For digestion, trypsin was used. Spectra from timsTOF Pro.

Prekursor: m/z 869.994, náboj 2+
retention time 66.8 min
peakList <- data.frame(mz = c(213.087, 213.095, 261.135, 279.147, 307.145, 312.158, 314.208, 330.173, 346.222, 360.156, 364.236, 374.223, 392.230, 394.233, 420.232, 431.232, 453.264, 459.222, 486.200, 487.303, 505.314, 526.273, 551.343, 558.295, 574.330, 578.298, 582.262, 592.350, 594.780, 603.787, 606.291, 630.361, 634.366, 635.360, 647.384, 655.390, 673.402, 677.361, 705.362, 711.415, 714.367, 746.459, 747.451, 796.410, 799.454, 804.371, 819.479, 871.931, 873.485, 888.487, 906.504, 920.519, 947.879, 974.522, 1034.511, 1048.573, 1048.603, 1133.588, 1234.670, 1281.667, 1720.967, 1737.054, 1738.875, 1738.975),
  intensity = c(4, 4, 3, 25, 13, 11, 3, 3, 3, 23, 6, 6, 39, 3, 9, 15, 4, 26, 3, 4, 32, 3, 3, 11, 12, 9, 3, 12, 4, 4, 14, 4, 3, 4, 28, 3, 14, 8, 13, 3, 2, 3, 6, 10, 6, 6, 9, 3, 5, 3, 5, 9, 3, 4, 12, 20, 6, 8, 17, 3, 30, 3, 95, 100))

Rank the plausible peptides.
[+27.9949]-IHLLSVQSSVPYVLR (highly likely, 85%)

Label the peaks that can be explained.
{"b3": 392.23, "b4": 505.31, "y5": 647.38, "b2": 279.15, "y9": 1048.57, "y11": 1234.67, "b6-18": 673.40, "b5": 592.35, "y10^2": 574.33, "y8": 920.52, "b7": 819.48, "y14^2": 799.45, "a3": 364.24, "b3-18": 374.22, "b8": 906.50, "b4-18": 487.30, "y5-17": 630.36, "b8-18": 888.49, "y6": 746.46, "internal LLS": 314.21, "b2-18": 261.14}

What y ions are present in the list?
y5, y6, y8, y9, y10, y11 and y14.